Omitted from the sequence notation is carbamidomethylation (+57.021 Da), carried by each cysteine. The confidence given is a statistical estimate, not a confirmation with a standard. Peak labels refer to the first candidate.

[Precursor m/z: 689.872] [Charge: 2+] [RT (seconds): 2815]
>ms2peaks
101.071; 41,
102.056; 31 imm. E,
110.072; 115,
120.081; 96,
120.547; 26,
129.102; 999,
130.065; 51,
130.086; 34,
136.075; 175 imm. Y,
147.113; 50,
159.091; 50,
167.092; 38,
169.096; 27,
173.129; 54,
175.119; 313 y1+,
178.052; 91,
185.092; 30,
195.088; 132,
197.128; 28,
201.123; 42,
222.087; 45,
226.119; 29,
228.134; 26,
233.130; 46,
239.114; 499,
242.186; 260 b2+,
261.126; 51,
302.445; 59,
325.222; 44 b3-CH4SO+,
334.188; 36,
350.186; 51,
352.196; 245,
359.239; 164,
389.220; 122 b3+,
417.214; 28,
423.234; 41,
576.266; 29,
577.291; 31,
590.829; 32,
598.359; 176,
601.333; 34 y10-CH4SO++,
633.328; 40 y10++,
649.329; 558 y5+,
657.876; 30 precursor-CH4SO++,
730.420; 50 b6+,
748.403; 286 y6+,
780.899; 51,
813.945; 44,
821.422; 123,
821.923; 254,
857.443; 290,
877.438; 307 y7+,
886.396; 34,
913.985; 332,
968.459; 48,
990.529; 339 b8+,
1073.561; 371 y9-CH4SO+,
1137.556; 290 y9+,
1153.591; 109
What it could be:
* LKM[Oxidation]LEVPYVDR [99%]
Mods: oxidation on M3 | Monoisotopic mass: 1377.7326 Da | Species: Homo sapiens

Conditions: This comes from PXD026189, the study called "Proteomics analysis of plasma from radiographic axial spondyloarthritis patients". organism=Homo sapiens. The sample: material: depleted plasma; treatment: adalimumab; clinical group: axial spondyloarthritis, non-responder. The protease here was trypsin. MS/MS acquired on Q Exactive HF.